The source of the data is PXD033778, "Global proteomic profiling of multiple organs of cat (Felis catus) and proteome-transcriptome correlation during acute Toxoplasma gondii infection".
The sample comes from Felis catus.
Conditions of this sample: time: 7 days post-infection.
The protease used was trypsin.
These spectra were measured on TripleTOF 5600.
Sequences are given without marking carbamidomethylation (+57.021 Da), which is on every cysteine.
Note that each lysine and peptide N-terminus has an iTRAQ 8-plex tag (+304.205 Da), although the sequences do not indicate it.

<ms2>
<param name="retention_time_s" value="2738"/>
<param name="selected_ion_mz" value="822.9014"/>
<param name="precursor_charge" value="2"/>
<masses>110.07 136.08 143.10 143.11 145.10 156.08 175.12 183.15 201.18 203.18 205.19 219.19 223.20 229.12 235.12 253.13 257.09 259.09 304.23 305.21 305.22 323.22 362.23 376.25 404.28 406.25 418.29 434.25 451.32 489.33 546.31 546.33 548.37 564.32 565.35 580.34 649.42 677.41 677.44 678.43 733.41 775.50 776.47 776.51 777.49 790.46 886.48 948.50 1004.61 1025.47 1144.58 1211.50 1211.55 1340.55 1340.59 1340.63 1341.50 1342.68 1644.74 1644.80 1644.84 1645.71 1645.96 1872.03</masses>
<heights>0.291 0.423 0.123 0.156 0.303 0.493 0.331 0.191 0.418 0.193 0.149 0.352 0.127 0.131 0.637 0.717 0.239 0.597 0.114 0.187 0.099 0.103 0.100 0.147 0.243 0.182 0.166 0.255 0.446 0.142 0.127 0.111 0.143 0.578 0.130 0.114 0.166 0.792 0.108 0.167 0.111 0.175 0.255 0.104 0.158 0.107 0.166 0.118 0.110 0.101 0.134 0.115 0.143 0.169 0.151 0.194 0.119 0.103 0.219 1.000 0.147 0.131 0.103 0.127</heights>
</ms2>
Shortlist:
- EWLTNFMEDR, highly likely, 90%
Molecular formula: C66[13C]7H109N18[15N]O22S
Theoretical neutral mass: 1643.7920 Da
Error: -2.3 ppm
Cleavages seen: 5 of 9
Taxon: Felis catus
Neutral mass: 1643.788 Da
Annotated peaks: 1644.80 (precursor) | 175.12 (y1) | 434.25 (b1) | 305.21 (intact tag) | 1211.55 (y9) | 948.50 (b5) | 733.41 (b3) | 1025.47 (y8)